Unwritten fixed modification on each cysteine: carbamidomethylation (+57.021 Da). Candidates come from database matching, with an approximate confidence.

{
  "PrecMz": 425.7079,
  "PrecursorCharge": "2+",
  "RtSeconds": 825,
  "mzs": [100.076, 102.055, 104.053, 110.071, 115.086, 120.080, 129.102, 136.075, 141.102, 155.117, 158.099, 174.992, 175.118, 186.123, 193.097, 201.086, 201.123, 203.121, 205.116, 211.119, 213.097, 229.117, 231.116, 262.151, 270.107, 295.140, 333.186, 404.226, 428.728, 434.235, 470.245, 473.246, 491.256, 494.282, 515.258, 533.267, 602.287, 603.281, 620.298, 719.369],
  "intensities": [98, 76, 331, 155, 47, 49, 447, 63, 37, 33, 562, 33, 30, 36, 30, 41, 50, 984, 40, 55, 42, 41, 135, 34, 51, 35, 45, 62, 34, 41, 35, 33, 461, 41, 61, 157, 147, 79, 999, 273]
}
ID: MVEGTARS - confident, 99%
Modifications: none
Molecular formula: C33H59N11O13S
Monoisotopic mass: 849.4015 Da
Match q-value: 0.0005
Organism: Bacillus subtilis
Measured neutral mass: 849.401 Da
Peptide ends: one end was not made by the enzyme
Peak assignments: {"102.055": "imm(E)", "104.053": "imm(M)", "201.123": "internal VE-CO", "203.121": "a2+", "229.117": "internal VE", "231.116": "b2+", "262.151": "y2+", "333.186": "y3+", "434.235": "y4+", "473.246": "y5-H2O+", "491.256": "y5+", "602.287": "y6-H2O+", "620.298": "y6+", "719.369": "y7+"}

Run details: Source organism: Bacillus subtilis subsp. subtilis str. 168. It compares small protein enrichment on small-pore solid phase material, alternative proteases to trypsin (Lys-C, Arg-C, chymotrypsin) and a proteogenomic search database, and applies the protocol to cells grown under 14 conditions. The proteins underwent trypsin digestion. MS/MS fragmentation: HCD.